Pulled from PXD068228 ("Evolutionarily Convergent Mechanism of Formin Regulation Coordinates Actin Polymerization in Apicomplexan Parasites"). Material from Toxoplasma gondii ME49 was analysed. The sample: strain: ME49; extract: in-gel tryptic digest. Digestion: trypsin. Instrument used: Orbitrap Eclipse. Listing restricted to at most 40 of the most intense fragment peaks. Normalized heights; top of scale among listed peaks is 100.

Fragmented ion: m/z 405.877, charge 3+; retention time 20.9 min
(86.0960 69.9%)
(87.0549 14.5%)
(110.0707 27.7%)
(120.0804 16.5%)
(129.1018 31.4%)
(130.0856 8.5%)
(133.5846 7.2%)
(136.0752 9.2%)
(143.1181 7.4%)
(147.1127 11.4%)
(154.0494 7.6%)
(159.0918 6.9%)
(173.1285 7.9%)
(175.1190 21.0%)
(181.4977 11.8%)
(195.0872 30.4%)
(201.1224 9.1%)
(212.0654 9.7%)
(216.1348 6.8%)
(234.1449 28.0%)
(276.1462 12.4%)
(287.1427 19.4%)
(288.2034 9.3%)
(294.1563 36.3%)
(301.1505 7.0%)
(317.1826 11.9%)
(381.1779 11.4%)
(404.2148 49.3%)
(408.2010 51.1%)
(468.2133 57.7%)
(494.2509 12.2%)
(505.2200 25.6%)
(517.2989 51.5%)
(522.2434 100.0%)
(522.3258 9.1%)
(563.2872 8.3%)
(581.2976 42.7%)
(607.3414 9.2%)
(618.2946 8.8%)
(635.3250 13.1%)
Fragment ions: y(1) (147.11) | y(2) (234.14) | y(3) (381.18) | y(4) (468.21) | y(5) (581.30) | b(2) (195.09) | b(3) (294.16) | b(4) (408.20) | b(5) (522.24) | b(6) (635.33) | y(1)-H2O (129.10) | y(1)-NH3 (130.09) | y(2)-H2O (216.13) | y(3)-CH4SO (317.18) | y(4)-CH4SO (404.21) | y(5)-CH4SO (517.30) | y(5)-H2O (563.29) | b(3)-H2O (276.15) | b(5)-NH3 (505.22) | b(6)-NH3 (618.29) | a(5) (494.25) | LS-CO internal (173.13) | LS internal (201.12) | immonium L/I (86.10) | immonium N (87.05) | immonium H (110.07)
Best candidate: HGVNNLLSM(ox)SK
Chance of being right: 0.99
Calculated mass: 1214.6078 Da
Cleavages seen: 9 of 10
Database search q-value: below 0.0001
Protein match: RRM domain-containing protein (TGME49_230160, S8GKG7)
Position in protein: 71-81
Organism: Toxoplasma gondii
Order not shown by the fragments: H1-G2